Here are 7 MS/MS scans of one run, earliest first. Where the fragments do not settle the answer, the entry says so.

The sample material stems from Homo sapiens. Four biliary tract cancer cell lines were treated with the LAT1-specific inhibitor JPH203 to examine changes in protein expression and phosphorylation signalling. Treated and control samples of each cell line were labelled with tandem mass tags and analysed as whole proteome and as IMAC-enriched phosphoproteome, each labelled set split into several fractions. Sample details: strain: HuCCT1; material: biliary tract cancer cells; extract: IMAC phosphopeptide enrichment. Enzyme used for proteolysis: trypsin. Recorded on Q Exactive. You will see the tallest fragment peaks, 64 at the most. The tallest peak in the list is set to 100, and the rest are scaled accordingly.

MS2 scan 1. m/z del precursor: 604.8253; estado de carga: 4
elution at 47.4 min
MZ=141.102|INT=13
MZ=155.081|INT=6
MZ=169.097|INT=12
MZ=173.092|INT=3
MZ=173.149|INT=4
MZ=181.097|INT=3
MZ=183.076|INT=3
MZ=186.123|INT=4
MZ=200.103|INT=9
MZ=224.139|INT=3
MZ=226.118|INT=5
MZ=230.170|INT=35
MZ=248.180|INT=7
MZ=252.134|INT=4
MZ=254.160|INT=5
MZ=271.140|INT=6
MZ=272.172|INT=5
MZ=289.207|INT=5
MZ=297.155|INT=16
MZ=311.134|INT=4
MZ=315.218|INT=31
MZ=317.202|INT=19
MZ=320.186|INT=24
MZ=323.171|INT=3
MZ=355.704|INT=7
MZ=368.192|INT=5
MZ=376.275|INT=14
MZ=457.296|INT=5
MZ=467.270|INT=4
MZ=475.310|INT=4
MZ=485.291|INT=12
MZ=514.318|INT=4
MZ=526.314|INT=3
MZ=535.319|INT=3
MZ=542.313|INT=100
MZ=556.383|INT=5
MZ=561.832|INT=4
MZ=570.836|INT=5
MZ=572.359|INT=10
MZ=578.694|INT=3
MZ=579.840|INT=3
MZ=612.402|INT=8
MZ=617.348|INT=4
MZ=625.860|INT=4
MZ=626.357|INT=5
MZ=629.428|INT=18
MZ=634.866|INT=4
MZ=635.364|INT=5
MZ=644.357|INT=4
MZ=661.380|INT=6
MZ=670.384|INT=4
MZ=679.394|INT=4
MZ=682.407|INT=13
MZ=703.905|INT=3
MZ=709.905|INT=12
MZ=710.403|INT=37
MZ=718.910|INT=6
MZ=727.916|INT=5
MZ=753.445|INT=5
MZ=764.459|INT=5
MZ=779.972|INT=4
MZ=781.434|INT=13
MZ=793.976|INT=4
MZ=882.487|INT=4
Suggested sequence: [TMT6plex]-SPAGPAATPAQAQAAST[Phospho]PRK[TMT6plex] (confidence 80%); alternatively [TMT6plex]-SPAGPAATPAQAQAAS[Phospho]TPRK[TMT6plex] (confidence 15%)
Localization is not certain.
Peak labels under the best match:
* 141.102 = internal PA-28
* 155.081 = internal GP
* 169.097 = internal PA
* 173.092 = internal AT
* 200.103 = internal AQ
* 226.118 = internal PAG
* 230.170 = cleaved tag
* 254.160 = internal PR
* 271.140 = internal AQA
* 289.207 = a1
* 297.155 = internal PAQ
* 315.218 = y3^2
* 317.202 = b1
* 323.171 = internal PAGP
* 368.192 = internal PAQA
* 376.275 = y1
* 457.296 = a3
* 485.291 = b3
* 514.318 = a4
* 535.319 = y8-98^2
* 542.313 = b4
* 570.836 = y9-98^2
* 612.402 = y3-17
* 629.428 = y3
* 634.866 = y10-98^2
* 635.364 = y10-98^2 isotope
* 670.384 = y11-98^2
* 682.407 = a6
* 710.403 = b6
* 718.910 = y12-98^2
* 753.445 = a7
* 781.434 = b7
* 882.487 = b8

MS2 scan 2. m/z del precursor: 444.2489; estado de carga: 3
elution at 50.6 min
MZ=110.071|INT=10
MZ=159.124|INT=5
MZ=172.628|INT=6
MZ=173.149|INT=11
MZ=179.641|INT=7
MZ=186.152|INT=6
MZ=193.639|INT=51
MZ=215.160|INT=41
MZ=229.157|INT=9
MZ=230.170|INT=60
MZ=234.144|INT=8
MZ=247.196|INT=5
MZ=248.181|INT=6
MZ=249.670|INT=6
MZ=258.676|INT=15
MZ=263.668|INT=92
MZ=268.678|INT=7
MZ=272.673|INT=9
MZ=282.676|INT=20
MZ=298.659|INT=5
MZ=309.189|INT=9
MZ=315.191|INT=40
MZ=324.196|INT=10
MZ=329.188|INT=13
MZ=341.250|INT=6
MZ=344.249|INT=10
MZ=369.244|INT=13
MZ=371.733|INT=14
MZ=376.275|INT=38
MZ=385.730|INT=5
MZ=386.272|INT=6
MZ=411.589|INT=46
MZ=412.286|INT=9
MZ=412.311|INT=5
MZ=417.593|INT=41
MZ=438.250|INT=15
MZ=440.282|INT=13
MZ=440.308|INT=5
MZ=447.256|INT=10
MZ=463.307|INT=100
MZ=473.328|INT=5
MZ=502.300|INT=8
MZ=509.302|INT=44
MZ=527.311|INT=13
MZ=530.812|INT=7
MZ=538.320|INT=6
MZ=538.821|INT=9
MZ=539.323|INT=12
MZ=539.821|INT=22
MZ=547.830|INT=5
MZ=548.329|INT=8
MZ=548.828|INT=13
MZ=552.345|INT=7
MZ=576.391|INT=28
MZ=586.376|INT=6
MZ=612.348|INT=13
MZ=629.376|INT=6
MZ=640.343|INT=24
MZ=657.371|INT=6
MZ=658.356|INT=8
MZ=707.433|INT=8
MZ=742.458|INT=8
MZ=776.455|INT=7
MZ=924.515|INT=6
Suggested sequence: [TMT6plex]-RAS[Phospho]MLSK[TMT6plex] (confidence 95%)
Peak labels:
* 193.639 = b1^2
* 229.157 = b2^2
* 230.170 = cleaved tag
* 263.668 = b3-98^2
* 329.188 = b4-98^2
* 376.275 = y1
* 385.730 = b5-98^2
* 386.272 = b1
* 411.589 = prec-98^3
* 440.282 = b2-17
* 463.307 = y2
* 576.391 = y3
* 657.371 = b4-98
* 707.433 = y4
* 776.455 = y5-98

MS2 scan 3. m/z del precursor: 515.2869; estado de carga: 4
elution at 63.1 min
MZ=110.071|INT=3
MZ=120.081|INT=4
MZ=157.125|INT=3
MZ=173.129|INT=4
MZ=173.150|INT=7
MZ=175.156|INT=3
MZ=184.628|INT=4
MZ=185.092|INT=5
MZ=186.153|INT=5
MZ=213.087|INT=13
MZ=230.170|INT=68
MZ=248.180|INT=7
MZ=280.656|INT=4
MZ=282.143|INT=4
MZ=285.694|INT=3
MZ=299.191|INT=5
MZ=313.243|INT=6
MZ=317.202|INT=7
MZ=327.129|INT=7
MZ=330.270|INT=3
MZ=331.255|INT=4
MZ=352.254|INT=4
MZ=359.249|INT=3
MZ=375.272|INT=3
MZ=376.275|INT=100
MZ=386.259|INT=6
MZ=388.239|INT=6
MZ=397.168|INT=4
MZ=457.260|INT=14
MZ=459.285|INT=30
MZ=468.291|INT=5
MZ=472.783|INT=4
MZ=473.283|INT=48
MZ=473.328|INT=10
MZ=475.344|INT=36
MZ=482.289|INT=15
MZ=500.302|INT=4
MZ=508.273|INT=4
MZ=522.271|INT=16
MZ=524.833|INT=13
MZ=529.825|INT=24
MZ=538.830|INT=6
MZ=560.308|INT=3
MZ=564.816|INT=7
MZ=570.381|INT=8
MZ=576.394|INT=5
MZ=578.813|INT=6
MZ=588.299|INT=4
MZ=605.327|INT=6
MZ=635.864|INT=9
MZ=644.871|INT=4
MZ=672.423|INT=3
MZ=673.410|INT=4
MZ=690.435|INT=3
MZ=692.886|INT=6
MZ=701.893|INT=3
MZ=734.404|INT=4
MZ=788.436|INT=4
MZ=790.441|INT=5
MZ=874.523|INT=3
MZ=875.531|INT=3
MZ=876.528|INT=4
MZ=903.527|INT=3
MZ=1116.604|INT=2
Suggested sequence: [TMT6plex]-SAS[Phospho]MK[TMT6plex]LPDNTVK[TMT6plex] (confidence 95%)
Peak labels:
* 185.092 = internal PD-28
* 213.087 = internal PD
* 230.170 = cleaved tag
* 317.202 = b1
* 327.129 = internal PDN
* 359.249 = y1-17
* 376.275 = y1
* 388.239 = b2
* 457.260 = b3-98
* 473.283 = b5-98^2
* 475.344 = y2
* 522.271 = b5^2
* 529.825 = b6-98^2
* 576.394 = y3
* 578.813 = b6^2
* 588.299 = b4-98
* 635.864 = b8-98^2
* 672.423 = y4-18
* 673.410 = y4-17
* 690.435 = y4
* 692.886 = b9-98^2
* 788.436 = y5-17

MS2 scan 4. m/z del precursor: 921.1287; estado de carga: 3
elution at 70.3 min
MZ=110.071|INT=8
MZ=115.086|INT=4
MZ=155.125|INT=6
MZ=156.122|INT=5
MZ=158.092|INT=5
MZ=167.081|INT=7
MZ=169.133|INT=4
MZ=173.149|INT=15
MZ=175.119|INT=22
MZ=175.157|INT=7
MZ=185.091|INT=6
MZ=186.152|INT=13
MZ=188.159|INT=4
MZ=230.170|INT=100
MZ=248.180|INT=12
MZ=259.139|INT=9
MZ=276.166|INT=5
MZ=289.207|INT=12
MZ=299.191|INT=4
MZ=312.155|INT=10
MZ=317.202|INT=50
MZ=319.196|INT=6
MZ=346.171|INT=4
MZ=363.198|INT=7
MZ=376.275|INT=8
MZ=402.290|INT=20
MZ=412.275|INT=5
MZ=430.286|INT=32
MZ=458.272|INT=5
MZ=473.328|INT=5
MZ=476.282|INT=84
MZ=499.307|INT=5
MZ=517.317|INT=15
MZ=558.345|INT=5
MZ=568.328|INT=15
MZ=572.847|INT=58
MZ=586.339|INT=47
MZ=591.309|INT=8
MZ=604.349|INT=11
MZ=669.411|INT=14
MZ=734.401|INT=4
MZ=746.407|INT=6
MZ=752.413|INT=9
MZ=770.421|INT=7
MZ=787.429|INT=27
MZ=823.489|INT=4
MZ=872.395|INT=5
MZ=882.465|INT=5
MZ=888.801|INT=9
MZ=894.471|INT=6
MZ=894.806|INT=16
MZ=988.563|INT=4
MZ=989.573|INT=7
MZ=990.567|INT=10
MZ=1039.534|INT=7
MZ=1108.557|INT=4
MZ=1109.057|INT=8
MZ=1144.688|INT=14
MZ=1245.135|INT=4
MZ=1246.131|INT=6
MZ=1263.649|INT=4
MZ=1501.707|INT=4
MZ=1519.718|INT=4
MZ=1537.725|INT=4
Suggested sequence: [TMT6plex]-SISS[Phospho]PSVSSETMDK[TMT6plex]PVDLSTR (confidence 65%); alternatively [TMT6plex]-SISSPS[Phospho]VSSETMDK[TMT6plex]PVDLSTR (confidence 25%); alternatively [TMT6plex]-SISSPSVS[Phospho]SETMDK[TMT6plex]PVDLSTR (confidence 5%)
Localization is not certain.
Peak labels under the best match:
* 158.092 = y1-17
* 167.081 = internal PS-18
* 175.119 = y1
* 185.091 = internal PS
* 230.170 = cleaved tag
* 259.139 = y2-17
* 276.166 = y2
* 289.207 = a1
* 312.155 = internal PVD
* 317.202 = b1
* 346.171 = y3-17
* 363.198 = y3
* 402.290 = a2
* 412.275 = b2-18
* 430.286 = b2
* 458.272 = y4-18
* 476.282 = y4
* 499.307 = b3-18
* 517.317 = b3
* 572.847 = y8^2
* 586.339 = b4-98
* 591.309 = y5
* 669.411 = internal DK[TMT6plex]PV
* 746.407 = y11^2
* 770.421 = b6-98
* 787.429 = y7
* 1039.534 = y17^2
* 1144.688 = y8
* 1245.135 = b20-98^2
* 1519.718 = b13-98

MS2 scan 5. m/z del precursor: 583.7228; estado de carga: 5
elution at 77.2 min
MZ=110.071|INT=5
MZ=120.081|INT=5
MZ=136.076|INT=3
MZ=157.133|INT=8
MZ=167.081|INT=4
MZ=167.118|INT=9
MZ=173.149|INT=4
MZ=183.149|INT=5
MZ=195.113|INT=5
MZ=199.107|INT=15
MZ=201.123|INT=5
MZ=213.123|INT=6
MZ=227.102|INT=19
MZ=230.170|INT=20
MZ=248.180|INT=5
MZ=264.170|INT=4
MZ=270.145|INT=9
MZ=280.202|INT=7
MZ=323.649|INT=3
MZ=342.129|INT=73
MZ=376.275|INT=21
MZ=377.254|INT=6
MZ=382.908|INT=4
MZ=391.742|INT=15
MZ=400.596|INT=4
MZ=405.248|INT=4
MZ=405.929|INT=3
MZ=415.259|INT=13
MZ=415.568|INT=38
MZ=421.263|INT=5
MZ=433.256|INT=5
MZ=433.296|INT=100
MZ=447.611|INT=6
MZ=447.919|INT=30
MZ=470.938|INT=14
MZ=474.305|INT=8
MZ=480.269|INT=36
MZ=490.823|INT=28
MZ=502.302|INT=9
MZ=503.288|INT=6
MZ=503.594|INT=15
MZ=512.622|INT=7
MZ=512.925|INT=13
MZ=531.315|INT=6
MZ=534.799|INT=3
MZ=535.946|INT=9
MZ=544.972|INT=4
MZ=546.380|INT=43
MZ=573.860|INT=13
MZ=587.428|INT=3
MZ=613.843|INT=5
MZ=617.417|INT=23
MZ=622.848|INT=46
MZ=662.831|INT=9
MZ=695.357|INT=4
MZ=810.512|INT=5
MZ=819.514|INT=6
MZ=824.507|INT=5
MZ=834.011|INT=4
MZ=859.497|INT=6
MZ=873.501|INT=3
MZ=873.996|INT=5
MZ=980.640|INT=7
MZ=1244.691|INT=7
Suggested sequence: [TMT6plex]-K[TMT6plex]GPRT[Phospho]PS[Phospho]PPPPIPEDIALGK[TMT6plex] (confidence 90%)
Peak labels:
* 230.170 = cleaved tag
* 342.129 = internal PED
* 376.275 = y1
* 405.248 = internal PPPI
* 433.296 = y2
* 490.823 = b5-98^2
* 502.302 = internal PPPPI
* 512.925 = b9^3
* 546.380 = y3
* 587.428 = b1
* 617.417 = y4
* 622.848 = b7-98^2
* 662.831 = b7-18^2
* 873.501 = b12-98^2
* 873.996 = b12-98^2 isotope
* 980.640 = b5-98
* 1244.691 = b7-98

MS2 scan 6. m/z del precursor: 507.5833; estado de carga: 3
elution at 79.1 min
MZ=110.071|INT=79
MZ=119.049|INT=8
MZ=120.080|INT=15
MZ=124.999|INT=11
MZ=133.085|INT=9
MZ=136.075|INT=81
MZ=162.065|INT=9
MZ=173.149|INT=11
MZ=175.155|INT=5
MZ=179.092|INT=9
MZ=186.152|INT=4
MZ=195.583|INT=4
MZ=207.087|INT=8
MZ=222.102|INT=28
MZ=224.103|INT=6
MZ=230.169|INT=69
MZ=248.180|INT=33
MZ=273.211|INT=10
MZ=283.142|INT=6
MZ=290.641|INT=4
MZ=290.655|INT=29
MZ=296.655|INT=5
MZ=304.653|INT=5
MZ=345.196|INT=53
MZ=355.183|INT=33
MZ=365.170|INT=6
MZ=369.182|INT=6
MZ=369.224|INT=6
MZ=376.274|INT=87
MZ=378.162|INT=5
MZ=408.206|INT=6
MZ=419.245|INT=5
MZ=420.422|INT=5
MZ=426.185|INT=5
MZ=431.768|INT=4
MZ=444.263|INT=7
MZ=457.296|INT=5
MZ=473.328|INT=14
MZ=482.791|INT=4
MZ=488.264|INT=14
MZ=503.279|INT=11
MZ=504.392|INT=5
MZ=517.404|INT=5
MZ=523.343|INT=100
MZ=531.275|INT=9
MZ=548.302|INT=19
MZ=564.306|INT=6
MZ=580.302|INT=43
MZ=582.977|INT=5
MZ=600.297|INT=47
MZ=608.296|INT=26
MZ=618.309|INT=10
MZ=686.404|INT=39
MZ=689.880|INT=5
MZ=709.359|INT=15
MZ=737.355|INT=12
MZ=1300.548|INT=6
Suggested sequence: [TMT6plex]-DWS[Phospho]HYFK[TMT6plex] (confidence 99%)
Peak labels:
* 110.071 = immonium H
* 120.080 = immonium F
* 136.075 = immonium Y
* 230.169 = cleaved tag
* 345.196 = b1
* 369.182 = b4-98^2
* 376.274 = y1
* 503.279 = a2
* 523.343 = y2
* 531.275 = b2
* 600.297 = b3-98
* 686.404 = y3
* 737.355 = b4-98

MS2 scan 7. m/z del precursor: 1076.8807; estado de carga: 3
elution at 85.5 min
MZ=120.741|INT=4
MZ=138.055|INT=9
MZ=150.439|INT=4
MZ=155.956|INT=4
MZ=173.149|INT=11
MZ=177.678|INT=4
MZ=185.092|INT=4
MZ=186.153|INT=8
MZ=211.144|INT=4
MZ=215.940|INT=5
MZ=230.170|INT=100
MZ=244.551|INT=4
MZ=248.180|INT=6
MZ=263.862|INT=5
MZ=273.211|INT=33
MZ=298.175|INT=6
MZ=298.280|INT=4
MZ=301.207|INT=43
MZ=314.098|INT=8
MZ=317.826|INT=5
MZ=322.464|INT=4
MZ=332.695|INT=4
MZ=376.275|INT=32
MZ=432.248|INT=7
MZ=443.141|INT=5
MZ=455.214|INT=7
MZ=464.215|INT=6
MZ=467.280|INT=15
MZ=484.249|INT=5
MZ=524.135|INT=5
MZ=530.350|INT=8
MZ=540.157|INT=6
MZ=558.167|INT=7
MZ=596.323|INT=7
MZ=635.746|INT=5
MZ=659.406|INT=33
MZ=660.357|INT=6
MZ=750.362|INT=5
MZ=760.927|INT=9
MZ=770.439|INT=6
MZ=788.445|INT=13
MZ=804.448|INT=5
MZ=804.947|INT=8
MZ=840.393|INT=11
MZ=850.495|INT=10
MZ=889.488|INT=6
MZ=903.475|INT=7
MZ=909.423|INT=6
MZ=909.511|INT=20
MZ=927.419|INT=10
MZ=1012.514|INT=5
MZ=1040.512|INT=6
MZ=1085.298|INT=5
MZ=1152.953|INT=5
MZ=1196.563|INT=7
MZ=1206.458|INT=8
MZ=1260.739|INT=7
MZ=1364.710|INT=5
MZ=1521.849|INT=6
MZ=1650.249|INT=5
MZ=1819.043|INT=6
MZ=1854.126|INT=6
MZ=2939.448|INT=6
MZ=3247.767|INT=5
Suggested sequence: [TMT6plex]-APS[Phospho]EEDSLSSVPISPYK[TMT6plex]DEPWK[TMT6plex] (confidence 95%)
Peak labels:
* 185.092 = internal SP
* 211.144 = internal PI
* 230.170 = cleaved tag
* 273.211 = a1
* 298.175 = internal PIS
* 301.207 = b1
* 376.275 = y1
* 467.280 = b3-98
* 596.323 = b4-98
* 659.406 = y3
* 760.927 = y8^2
* 770.439 = y4-18
* 788.445 = y4
* 804.448 = y9^2
* 804.947 = y9^2 isotope
* 840.393 = b6-98
* 903.475 = y5
* 909.511 = y11^2
* 927.419 = b7-98
* 1040.512 = b8-98
* 1260.739 = y6